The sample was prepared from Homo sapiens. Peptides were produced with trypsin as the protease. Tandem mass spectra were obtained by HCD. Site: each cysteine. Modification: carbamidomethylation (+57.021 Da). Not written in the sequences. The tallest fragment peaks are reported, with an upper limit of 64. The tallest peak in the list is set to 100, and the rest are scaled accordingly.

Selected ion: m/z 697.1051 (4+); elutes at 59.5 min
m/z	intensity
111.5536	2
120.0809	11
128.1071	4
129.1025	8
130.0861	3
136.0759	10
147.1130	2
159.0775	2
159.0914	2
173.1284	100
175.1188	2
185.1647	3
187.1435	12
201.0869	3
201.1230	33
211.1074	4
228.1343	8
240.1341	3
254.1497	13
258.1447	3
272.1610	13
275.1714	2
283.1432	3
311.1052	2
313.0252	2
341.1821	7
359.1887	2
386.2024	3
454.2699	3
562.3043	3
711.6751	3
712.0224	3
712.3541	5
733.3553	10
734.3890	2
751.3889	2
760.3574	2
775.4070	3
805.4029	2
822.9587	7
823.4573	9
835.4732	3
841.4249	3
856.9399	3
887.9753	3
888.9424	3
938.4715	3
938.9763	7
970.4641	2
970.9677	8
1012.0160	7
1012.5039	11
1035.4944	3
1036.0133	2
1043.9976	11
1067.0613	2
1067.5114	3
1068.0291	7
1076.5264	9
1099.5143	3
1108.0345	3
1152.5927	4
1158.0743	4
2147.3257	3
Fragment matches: 120.0809: immonium F, 129.1025: y1-H2O, 130.0861: y1-NH3, 136.0759: immonium Y, 147.1130: y1, 159.0775: internal-AS, 159.0914: immonium W, 173.1284: a2, 201.1230: b2, 228.1343: internal-VQ, 254.1497: b3-H2O, 258.1447: y2-NH3, 272.1610: b3, 275.1714: y2, 311.1052: internal-YM[+15.9949], 341.1821: b4-H2O, 359.1887: b4, 386.2024: y3-NH3, 454.2699: b5-H2O, 835.4732: y6, 856.9399: y13-CH4SO++, 888.9424: y13++, 938.4715: y14-CH4SO++, 970.4641: y14++, 1035.4944: y15-NH3++, 1043.9976: y15++, 1099.5143: y16-NH3++, 1108.0345: y16++, 1152.5927: y9
Best hit: SLASIVQFYYM[+15.9949]WKTTDRYIQQK
Reliability: almost certain
Formula: C129H193N31O36S; Theoretical neutral mass: 2784.3945 Da; Mass error: -1.2 ppm; Intensity explained: 63%; Taxon: Homo sapiens; Observed mass: 2784.391 Da; Stretches of unproven order: S1-L2, I5-V6, Y10-K13, T14-D16, R17-Q20